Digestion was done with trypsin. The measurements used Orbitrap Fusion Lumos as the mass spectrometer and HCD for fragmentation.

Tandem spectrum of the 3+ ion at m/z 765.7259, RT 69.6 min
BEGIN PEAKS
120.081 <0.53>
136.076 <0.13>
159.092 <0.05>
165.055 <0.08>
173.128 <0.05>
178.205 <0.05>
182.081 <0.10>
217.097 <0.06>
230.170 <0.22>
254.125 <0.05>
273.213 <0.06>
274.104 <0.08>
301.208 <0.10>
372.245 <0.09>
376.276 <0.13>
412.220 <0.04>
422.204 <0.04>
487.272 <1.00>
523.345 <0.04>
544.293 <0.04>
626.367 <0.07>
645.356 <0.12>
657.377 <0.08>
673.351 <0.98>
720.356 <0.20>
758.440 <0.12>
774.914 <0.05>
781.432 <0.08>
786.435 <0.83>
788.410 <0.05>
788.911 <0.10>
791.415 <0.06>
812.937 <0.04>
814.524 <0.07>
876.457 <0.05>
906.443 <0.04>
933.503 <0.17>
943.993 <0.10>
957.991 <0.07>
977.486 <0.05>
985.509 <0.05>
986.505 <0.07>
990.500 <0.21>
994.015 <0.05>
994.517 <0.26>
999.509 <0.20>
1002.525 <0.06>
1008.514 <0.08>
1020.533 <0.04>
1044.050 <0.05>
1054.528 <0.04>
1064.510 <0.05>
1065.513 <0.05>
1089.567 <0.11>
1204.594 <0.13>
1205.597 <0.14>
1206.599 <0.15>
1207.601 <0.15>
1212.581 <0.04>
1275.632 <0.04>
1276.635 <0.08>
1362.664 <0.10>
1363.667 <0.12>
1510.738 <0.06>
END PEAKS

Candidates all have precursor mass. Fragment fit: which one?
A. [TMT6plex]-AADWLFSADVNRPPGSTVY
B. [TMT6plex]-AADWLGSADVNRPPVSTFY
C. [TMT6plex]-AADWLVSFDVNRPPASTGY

A, namely [TMT6plex]-AADWLFSADVNRPPGSTVY. A count of matched b and y ions gives 17 for A, 7 for B and 6 for C.

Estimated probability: 99%
Fragment assignments: 120.081 F immonium; 136.076 Y immonium; 159.092 W immonium; 182.081 y1; 230.170 tag ion; 273.213 a1; 274.104 internal-SAD; 301.208 b1; 372.245 b2; 487.272 b3; 645.356 a4; 673.351 b4; 720.356 y7; 758.440 a5; 786.435 b5; 788.410 b12(2+); 876.457 y8; 933.503 b6; 990.500 y9; 999.509 b17-NH3(2+); 1002.525 b7-H2O; 1020.533 b7; 1089.567 y10; 1204.594 y11; 1205.597 y11 iso1; 1206.599 b9; 1207.601 b9 iso1; 1275.632 y12; 1362.664 y13; 1363.667 y13 iso1